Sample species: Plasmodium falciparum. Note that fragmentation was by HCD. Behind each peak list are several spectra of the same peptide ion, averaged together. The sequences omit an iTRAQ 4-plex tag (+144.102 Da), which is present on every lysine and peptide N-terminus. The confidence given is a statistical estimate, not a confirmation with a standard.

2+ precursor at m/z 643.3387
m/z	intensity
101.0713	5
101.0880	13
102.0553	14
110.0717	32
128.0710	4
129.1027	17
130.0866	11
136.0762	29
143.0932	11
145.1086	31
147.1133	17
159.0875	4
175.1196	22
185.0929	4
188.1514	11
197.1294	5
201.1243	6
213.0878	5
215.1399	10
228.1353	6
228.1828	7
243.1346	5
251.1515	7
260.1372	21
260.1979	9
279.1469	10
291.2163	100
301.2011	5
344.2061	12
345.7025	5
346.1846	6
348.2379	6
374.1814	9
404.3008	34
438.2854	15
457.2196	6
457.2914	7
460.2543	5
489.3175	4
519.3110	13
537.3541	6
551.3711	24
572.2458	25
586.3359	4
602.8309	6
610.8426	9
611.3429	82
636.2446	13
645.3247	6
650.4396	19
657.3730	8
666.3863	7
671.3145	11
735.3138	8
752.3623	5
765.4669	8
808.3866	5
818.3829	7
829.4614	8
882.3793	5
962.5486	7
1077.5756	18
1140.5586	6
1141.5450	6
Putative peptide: DNM[+15.9949]DVFLK (0.99)
Formula: C51[13C]6H92N12[15N]2O17S
Calculated monoisotopic mass: 1284.6628 Da
Explained intensity: 49%
Cleavages seen: 7 of 7
Protein: Falcilysin (FLN, Q76NL8)
Order not fixed by the main ion series: none
Fragment ions: 291.2163 [y1], 611.3429 [prec-CH4SO++], 404.3008 [y2], 145.1086 [tag ion], 572.2458 [b4-CH4SO], 551.3711 [y3], 260.1372 [b1], 650.4396 [y4], 636.2446 [b4], 671.3145 [b5-CH4SO], 374.1814 [b2], 765.4669 [y5], 735.3138 [b5], 962.5486 [y7-CH4SO], 818.3829 [b6-CH4SO], 457.2196 [b3-CH4SO], 346.1846 [a2], 882.3793 [b6]